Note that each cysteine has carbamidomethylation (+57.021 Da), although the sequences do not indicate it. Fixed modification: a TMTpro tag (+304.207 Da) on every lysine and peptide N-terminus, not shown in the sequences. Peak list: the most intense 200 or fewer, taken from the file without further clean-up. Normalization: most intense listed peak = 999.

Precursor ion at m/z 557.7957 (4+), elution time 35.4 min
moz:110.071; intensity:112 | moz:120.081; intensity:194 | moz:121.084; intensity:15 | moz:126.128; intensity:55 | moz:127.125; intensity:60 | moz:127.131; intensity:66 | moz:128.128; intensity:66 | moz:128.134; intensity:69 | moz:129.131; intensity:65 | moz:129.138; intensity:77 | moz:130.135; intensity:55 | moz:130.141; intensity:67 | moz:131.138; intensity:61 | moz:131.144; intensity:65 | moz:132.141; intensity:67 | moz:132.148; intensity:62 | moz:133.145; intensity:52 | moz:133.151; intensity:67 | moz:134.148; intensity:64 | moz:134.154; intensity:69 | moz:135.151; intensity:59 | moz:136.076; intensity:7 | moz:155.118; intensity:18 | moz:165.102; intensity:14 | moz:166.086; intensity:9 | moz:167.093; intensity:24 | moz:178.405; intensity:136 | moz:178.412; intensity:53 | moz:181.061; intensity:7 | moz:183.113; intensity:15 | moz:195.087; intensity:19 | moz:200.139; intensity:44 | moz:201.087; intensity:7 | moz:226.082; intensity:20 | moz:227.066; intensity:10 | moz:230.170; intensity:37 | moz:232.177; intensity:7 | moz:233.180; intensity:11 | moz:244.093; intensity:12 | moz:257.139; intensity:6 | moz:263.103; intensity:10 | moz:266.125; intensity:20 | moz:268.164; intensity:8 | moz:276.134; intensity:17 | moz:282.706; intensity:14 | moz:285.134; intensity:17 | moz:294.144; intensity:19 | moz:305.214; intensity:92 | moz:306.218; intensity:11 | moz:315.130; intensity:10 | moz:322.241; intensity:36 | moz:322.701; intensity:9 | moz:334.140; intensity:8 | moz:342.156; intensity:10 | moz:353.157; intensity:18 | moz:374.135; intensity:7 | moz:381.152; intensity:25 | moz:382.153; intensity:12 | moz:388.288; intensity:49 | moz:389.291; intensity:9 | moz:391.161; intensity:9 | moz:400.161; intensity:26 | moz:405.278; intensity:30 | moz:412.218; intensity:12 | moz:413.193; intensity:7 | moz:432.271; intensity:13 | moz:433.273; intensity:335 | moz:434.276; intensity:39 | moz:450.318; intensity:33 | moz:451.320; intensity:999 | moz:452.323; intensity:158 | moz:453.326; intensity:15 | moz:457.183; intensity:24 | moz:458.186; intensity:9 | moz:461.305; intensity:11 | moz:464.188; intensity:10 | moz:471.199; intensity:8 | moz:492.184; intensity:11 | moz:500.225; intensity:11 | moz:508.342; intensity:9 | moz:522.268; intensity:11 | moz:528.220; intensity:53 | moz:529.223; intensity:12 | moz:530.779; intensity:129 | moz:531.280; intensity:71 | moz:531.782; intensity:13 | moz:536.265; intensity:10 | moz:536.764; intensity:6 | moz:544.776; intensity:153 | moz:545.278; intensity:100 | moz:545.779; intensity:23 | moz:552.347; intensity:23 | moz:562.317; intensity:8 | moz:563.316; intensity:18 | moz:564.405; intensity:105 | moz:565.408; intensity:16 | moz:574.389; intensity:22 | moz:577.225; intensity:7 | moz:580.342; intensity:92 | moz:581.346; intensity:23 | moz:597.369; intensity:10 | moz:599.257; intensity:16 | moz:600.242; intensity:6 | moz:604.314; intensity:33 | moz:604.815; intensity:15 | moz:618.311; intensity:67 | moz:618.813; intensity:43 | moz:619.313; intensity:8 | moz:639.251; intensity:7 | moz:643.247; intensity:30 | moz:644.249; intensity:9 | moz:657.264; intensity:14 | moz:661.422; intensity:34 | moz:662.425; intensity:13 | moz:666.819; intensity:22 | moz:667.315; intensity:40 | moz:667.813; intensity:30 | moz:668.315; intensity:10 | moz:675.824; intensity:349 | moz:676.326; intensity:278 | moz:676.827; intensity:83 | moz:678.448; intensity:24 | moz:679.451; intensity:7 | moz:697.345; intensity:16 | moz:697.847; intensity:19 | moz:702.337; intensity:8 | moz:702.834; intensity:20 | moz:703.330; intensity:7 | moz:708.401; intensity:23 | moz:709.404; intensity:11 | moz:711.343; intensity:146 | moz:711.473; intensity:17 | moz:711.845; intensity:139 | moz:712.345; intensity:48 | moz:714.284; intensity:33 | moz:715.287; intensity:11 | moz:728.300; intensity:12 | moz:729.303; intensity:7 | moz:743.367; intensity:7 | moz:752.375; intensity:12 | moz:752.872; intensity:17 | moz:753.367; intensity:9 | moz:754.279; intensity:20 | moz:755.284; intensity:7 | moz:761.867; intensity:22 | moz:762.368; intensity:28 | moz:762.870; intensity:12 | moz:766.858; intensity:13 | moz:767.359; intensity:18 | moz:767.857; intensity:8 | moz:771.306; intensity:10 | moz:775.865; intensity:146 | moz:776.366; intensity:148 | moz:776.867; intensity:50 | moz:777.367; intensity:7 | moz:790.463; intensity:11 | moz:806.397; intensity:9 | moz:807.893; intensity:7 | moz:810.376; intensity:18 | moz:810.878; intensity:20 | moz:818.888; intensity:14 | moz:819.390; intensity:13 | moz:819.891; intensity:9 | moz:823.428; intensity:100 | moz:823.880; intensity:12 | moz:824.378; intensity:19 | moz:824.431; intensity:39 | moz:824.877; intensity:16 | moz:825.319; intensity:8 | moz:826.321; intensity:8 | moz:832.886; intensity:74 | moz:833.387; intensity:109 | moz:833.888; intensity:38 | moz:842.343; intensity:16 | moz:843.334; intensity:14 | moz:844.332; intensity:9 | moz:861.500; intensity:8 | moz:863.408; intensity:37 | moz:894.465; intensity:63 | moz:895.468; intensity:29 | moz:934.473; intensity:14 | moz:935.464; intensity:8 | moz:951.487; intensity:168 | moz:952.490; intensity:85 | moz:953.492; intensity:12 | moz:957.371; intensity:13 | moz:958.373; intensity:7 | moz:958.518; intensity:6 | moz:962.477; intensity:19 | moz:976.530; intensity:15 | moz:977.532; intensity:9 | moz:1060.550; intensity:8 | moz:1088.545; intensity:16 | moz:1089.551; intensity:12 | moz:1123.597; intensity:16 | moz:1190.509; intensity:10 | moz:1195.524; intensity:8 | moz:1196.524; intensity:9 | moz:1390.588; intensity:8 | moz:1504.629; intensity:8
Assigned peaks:
451.320: y1 +K
564.405: y2 +I
282.706: y2^2+
678.448: y3 +N
433.273: b1 +Q
580.342: b2 +F
708.401: b3 +Q
823.428: b4 +D
894.465: b5 +A
951.487: b6 +G
1088.545: b7 +H
544.776: b7^2+
618.311: b8^2+ +F
675.824: b9^2+ +D
711.343: b10^2+ +A
775.865: b11^2+ +E
832.886: b12^2+ +N
661.422: y3-17
790.463: y4-17
861.500: y5-17
976.530: y6-17
1123.597: y7-17
752.375: y11-17^2+
563.316: b2-17
806.397: b4-17
536.265: b7-17^2+
666.819: b9-18^2+
667.315: b9-17^2+
702.337: b10-18^2+
702.834: b10-17^2+
766.858: b11-18^2+
823.880: b12-18^2+
824.378: b12-17^2+
405.278: a1
552.347: a2
1060.550: a7
167.093: int GH-28
195.087: int GH
201.087: int AE
244.093: int QD
257.139: int HF-28
263.103: int FD
266.125: int AGH
276.134: int FQ
285.134: int HF
315.130: int QDA
334.140: int FDA
342.156: int GHF
381.152: int DAGH
391.161: int FQD
400.161: int HFD
413.193: int AGHF
457.183: int GHFD
471.199: int HFDA
110.071: imm(H)
120.081: imm(F)
305.214: whole tag
126.128: tag reporter
127.125: tag reporter
127.131: tag reporter
128.128: tag reporter
128.134: tag reporter
129.131: tag reporter
129.138: tag reporter
130.135: tag reporter
130.141: tag reporter
131.138: tag reporter
131.144: tag reporter
132.141: tag reporter
132.148: tag reporter
133.145: tag reporter
133.151: tag reporter
134.148: tag reporter
134.154: tag reporter
135.151: tag reporter
121.084: imm(F) 13C
306.218: whole tag 13C
382.153: int DAGH 13C
434.276: b1 13C
452.323: y1 13C
453.326: y1 13C2
458.186: int GHFD 13C
536.764: b7-17^2+ 13C
545.278: b7^2+ 13C
545.779: b7^2+ 13C2
565.408: y2 13C
581.346: b2 13C
618.813: b8^2+ 13C
619.313: b8^2+ 13C2
662.425: y3-17 13C
667.813: b9-17^2+ 13C
668.315: b9-17^2+ 13C2
676.326: b9^2+ 13C
676.827: b9^2+ 13C2
679.451: y3 13C
703.330: b10-17^2+ 13C
709.404: b3 13C
711.845: b10^2+ 13C
712.345: b10^2+ 13C2
752.872: y11-17^2+ 13C
753.367: y11-17^2+ 13C2
767.359: b11-18^2+ 13C
767.857: b11-18^2+ 13C2
776.366: b11^2+ 13C
776.867: b11^2+ 13C2
777.367: b11^2+ 13C3
824.431: b4 13C
824.877: b12-17^2+ 13C
833.387: b12^2+ 13C
833.888: b12^2+ 13C2
895.468: b5 13C
952.490: b6 13C
953.492: b6 13C2
977.532: y6-17 13C
1089.551: b7 13C
Proposed peptides:
* QFQDAGHFDAENIK, 99%
PTMs: only the fixed ones | Chemical formula: C87[13C]14H152N22[15N]4O30 | Calculated monoisotopic mass: 2227.1519 Da | Share of listed intensity explained: 81% | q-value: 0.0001 | Species: Homo sapiens | Precursor neutral mass: 2227.154 Da

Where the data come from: Sample from Homo sapiens. Enzymatic digestion was performed using trypsin. Mass spectrometer: Orbitrap Fusion Lumos. Fragmentation method: HCD.